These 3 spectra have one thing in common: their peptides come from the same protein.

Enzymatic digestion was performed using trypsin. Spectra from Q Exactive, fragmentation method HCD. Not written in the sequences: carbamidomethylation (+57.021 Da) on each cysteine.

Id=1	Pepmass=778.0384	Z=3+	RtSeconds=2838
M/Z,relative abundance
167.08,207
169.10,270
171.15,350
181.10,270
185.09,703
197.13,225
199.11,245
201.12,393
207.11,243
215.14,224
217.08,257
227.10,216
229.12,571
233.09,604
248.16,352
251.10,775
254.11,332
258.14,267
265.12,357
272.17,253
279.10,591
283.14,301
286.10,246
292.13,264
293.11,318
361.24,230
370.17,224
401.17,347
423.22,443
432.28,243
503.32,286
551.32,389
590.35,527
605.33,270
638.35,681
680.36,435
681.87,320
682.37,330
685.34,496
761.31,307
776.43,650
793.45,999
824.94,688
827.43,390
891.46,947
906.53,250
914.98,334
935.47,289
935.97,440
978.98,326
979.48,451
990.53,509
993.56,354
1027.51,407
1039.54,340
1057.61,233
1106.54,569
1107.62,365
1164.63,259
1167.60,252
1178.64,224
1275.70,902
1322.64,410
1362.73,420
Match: YDPSSESGFSPANSILEKFEK (99%)
Peak annotations:
* 251.10 = a2
* 258.14 = y2-H2O
* 279.10 = b2
* 283.14 = internal-PAN
* 292.13 = internal-SGF
* 370.17 = internal-SPAN
* 401.17 = internal-PSSE
* 423.22 = y3
* 551.32 = y4
* 638.35 = y11++
* 680.36 = y5
* 681.87 = y12++
* 682.37 = y12++ isotope
* 685.34 = y19+++
* 793.45 = y6
* 827.43 = y15++
* 906.53 = y7
* 935.47 = y17++
* 935.97 = y17++ isotope
* 978.98 = y18++
* 979.48 = y18++ isotope
* 993.56 = y8
* 1027.51 = y19++
* 1178.64 = y10
* 1275.70 = y11
* 1362.73 = y12

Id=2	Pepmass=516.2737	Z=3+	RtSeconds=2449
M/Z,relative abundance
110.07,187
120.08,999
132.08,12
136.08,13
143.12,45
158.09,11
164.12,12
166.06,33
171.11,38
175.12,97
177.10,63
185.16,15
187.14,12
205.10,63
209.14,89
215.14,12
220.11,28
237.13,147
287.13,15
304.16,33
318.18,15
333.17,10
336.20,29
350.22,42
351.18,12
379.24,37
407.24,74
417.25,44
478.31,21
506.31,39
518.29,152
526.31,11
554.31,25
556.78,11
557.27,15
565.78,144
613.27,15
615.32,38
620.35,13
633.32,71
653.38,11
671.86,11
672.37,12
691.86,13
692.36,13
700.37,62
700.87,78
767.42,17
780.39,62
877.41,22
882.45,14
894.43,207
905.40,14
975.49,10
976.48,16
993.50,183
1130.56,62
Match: FGIVHVNFDTLER (99%)
Peak annotations:
* 110.07 = Imm-H
* 120.08 = Imm-F
* 143.12 = internal-GI-CO
* 158.09 = y1-NH3
* 171.11 = internal-GI
* 175.12 = y1
* 177.10 = a2
* 187.14 = internal-TL-CO
* 205.10 = b2
* 209.14 = internal-VH-CO
* 215.14 = internal-TL
* 237.13 = internal-VH
* 287.13 = y2-NH3
* 304.16 = y2
* 318.18 = b3
* 336.20 = internal-VHV
* 350.22 = internal-IVH
* 351.18 = internal-HVN
* 407.24 = internal-GIVH
* 417.25 = b4
* 518.29 = y4
* 526.31 = a5
* 554.31 = b5
* 556.78 = b10-H2O++
* 557.27 = b10-NH3++
* 565.78 = b10++
* 615.32 = y10++
* 633.32 = y5
* 653.38 = b6
* 671.86 = y11++
* 672.37 = y11++ isotope
* 691.86 = y12-NH3++
* 692.36 = y12-NH3++ isotope
* 700.37 = y12++
* 700.87 = y12++ isotope
* 767.42 = b7
* 780.39 = y6
* 877.41 = y7-NH3
* 894.43 = y7
* 975.49 = y8-H2O
* 976.48 = y8-NH3
* 993.50 = y8
* 1130.56 = b10

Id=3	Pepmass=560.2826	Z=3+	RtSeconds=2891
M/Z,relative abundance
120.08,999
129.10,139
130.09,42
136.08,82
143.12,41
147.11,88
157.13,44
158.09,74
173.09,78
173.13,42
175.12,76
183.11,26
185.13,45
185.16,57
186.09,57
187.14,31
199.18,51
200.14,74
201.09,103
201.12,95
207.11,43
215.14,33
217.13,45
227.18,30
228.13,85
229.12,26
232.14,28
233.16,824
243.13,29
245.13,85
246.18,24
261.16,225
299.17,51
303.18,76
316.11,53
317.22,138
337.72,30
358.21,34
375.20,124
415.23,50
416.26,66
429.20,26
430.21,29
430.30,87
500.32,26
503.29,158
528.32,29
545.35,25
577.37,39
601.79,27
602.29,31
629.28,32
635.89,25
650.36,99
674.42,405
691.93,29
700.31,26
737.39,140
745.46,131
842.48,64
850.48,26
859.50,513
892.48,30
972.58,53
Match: AEDIEAAELSFSLAGR (99%)
Peak annotations:
* 120.08 = Imm-F
* 158.09 = y1-NH3
* 173.09 = a2
* 175.12 = y1
* 201.09 = b2
* 232.14 = y2
* 303.18 = y3
* 316.11 = b3
* 416.26 = y4
* 429.20 = b4
* 503.29 = y5
* 629.28 = b6
* 650.36 = y6
* 700.31 = b7
* 737.39 = y7
* 850.48 = y8
Likely also present: FLNAPFIGLK (2+, m/z 560.33): y1 147.11, b2 261.16, y3 317.22, b3 375.20, y4 430.30, y5 577.37, y6 674.42, y7 745.46, y8 859.50, y9 972.58

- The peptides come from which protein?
  Beta-glucosidase A (bglA, P26208, Acetivibrio thermocellus).

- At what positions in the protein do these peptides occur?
  AEDIEAAELSFSLAGR (233-248), YDPSSESGFSPANSILEKFEK (303-323), FGIVHVNFDTLER (418-430).

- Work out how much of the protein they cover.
  Coverage = 50/448 residues = 11%.